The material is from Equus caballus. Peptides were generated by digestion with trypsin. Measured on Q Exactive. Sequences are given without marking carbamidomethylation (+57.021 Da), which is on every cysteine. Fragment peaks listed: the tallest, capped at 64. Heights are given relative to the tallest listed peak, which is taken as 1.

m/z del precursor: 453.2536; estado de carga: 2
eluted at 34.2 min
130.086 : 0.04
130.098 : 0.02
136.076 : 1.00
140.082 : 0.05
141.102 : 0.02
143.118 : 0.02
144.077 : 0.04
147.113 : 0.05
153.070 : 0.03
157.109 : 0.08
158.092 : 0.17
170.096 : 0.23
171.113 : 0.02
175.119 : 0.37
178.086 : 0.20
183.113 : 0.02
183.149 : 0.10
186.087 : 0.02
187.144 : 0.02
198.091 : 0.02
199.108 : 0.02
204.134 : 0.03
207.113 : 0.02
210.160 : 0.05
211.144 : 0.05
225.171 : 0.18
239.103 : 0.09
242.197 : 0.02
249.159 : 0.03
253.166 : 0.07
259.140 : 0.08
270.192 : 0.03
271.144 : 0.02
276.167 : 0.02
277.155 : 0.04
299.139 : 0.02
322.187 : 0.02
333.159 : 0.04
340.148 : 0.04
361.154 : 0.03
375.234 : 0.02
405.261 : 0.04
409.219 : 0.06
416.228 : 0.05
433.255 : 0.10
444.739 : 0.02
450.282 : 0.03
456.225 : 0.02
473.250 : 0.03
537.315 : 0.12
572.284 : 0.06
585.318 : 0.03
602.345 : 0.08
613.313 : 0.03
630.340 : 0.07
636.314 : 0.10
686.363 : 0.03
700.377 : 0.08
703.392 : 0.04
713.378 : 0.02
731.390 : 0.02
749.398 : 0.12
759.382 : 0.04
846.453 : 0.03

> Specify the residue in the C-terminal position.
Arginine [R].

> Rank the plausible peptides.
RLSCLTR, 95%

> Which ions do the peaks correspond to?
y_1-H2O 157.109, y_1-NH3 158.092, y_1 175.119, a_2 242.197, b_2-NH3 253.166, y_2-NH3 259.140, b_2 270.192, y_2 276.167, int LSC 361.154, p-NH3++ 444.739, a_5 602.345, b_5-NH3 613.313, b_5 630.340, y_5 636.314, a_6 703.392, b_6-H2O 713.378, b_6 731.390, y_6 749.398

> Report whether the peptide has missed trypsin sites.
Yes, 1; the enzyme did not cut after R1.

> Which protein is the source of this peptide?
Immunoglobulin-like beta-sandwich domain-containing protein (LOC100055052, A0A5F5PPT1), residues 35 to 41.

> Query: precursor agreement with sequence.
Calc. m/z 453.2529, error +1.5 ppm.